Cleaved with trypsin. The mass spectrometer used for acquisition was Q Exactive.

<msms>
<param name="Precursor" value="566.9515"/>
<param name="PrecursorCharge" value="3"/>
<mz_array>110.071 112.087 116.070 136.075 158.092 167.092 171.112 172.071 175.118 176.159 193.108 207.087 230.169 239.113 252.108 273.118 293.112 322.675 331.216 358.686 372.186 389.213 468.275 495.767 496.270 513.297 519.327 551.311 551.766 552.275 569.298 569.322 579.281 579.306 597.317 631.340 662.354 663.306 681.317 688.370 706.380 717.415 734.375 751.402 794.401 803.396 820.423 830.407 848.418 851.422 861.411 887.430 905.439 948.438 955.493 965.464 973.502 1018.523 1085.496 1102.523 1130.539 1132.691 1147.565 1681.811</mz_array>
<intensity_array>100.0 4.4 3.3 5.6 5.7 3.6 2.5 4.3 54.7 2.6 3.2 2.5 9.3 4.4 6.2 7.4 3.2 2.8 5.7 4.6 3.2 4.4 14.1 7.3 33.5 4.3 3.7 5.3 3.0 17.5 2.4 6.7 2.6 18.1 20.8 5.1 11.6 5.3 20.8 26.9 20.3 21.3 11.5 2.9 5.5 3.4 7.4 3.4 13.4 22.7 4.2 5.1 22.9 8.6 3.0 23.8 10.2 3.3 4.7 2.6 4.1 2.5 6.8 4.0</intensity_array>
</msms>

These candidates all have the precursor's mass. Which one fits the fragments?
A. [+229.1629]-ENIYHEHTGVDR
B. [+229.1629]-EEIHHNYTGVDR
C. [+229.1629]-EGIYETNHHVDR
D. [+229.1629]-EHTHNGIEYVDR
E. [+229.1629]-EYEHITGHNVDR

The answer is D.

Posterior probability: 99%
Peak identities:
110.071	Imm-H
112.087	Imm-R-NH3
136.075	Imm-Y
158.092	y1-NH3
171.112	int(GI)
172.071	int(NG)
175.118	y1
230.169	intact tag
239.113	int(HT)
252.108	int(HN)
273.118	y2-NH3
293.112	int(EY)
331.216	a1
358.686	b4-H2O^2+
372.186	y3-NH3
389.213	y3
468.275	a2
496.270	b2
551.766	y9^2+
552.275	y4
569.322	a3
579.306	b3-H2O
597.317	b3
663.306	y5-H2O
681.317	y5
706.380	a4
734.375	b4
794.401	y6
820.423	a5
830.407	b5-H2O
848.418	b5
851.422	y7
887.430	b6-H2O
905.439	b6
948.438	y8-NH3
965.464	y8
1018.523	b7
1085.496	y9-NH3
1102.523	y9
1130.539	b8-NH3
1147.565	b8